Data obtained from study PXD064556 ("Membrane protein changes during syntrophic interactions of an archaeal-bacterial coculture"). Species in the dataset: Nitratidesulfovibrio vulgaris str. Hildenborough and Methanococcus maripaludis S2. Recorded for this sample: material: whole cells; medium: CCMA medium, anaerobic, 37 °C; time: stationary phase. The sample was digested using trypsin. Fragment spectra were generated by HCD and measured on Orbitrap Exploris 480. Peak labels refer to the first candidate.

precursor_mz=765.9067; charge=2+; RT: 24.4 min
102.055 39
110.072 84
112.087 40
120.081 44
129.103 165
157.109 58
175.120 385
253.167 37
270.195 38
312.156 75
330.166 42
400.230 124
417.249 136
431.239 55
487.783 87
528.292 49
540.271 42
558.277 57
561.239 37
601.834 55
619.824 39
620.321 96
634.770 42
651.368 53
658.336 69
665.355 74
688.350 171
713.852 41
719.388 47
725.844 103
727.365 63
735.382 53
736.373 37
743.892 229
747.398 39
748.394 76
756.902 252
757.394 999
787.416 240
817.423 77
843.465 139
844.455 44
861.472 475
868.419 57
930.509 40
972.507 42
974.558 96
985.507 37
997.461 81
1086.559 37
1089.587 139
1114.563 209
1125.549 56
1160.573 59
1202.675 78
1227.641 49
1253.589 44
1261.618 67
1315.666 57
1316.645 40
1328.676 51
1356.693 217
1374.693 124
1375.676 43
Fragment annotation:
175.120 y1 +R
417.249 y3 +LE
843.465 y7
972.507 y8 +E
1160.573 y10 +GM
1261.618 y11 +T
1374.693 y12 +L
270.195 b2 +RL
688.350 b6
787.416 b7 +V
1114.563 b10 +PTE
1227.641 b11 +L
1356.693 b12 +E
157.109 y1-H2O
727.365 y6-NH3
253.167 b2-NH3
756.902 precursor-H2O++
757.394 precursor-NH3++
102.055 immonium E
112.087 immonium R-NH3
Top candidate: RLTGMEVPTELER
Reliability: high
Formula: C64H111N19O22S
Theoretical neutral mass: 1529.7872 Da
Explained intensity: 50%
Cleavages seen: 9 of 12
Likely also present: ETVLDLPVHQPAGR, 2+, precursor 766.42. Ions: b3 330.166, y4 400.230, y5 528.292, b5 558.277, y6 665.355, y8 861.472, y9 974.558, y10 1089.587, y11 1202.675